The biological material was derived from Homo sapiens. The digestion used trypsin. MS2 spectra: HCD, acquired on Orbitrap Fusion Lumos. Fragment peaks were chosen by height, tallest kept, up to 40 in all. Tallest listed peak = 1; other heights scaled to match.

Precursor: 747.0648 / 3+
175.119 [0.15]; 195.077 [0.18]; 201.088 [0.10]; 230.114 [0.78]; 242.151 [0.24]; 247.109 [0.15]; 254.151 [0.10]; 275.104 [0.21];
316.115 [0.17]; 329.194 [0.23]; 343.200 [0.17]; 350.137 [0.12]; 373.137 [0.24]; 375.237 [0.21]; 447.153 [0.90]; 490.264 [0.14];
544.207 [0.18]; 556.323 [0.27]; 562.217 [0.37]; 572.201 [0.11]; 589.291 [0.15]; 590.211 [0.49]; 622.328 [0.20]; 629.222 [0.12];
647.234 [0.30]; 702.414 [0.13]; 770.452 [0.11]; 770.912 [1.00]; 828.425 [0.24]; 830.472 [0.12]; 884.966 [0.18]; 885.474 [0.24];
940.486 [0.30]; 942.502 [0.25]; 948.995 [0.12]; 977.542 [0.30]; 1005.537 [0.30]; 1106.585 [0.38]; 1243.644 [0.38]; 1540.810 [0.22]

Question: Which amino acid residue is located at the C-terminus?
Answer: Arginine, R.

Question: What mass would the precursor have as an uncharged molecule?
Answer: Take the m/z, subtract 1.00728, multiply what remains by 3, and you get 2238.173 Da.

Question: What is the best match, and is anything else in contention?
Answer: TQLQIDPSLHEFQLVDLSR
Match probability: 0.99
Other candidates: none

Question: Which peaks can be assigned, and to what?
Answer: 175.119 -> y1, 230.114 -> b2, 242.151 -> QL internal, 343.200 -> b3, 375.237 -> y3, 490.264 -> y4, 622.328 -> y10²⁺, 702.414 -> y6, 770.912 -> y13²⁺, 828.425 -> y14²⁺, 830.472 -> y7, 884.966 -> y15²⁺, 885.474 -> y15²⁺+i, 940.486 -> y16-NH3²⁺, 948.995 -> y16²⁺, 977.542 -> y8, 1005.537 -> y17²⁺, 1106.585 -> y9, 1243.644 -> y10, 1540.810 -> y13

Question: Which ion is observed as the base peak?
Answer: Ion y13²⁺ is the peak at m/z 770.912: the last 13 residues (PSLHEFQLVDLSR), charge 2+.

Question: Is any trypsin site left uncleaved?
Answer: No.

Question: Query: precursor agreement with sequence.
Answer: Theory gives m/z 747.0621; the error is then +3.6 ppm.